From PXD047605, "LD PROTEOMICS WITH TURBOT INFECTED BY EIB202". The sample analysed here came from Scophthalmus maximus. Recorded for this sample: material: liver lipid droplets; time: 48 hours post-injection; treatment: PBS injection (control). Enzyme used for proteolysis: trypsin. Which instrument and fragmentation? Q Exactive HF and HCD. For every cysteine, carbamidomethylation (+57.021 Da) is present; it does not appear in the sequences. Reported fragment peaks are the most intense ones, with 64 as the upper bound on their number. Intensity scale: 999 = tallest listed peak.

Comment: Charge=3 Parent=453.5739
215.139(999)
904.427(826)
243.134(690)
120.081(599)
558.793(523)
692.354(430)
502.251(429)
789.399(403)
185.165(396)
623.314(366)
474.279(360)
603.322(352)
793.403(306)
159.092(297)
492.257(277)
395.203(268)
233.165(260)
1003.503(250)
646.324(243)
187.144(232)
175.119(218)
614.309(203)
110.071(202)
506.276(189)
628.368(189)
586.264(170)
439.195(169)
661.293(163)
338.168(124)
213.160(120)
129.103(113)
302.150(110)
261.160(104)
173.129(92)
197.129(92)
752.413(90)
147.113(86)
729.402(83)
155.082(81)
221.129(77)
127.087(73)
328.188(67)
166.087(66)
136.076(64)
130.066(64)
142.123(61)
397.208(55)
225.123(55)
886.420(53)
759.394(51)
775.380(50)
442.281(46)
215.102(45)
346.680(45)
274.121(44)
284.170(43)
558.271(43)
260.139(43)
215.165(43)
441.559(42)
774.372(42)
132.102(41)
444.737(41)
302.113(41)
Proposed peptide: IELVDWEGNKR
Est. probability: 99%
Precursor error: +0.6 ppm
Explained intensity: 56%
Backbone bonds with an ion: 8 of 10
Order taken from the database: G8-K10
Matched peaks: 175.119 y1, 474.279 y4, 603.322 y5, 789.399 y6, 395.203 y6++, 904.427 y7, 1003.503 y8, 502.251 y8++, 558.793 y9++, 623.314 y10++, 243.134 b2, 886.420 y7-H2O, 614.309 y10-H2O++, 225.123 b2-H2O, 215.139 a2, 185.165 internal-LV-CO, 213.160 internal-LV, 215.102 internal-VD, 302.113 internal-DW, 328.188 internal-LVD, 159.092 imm(W)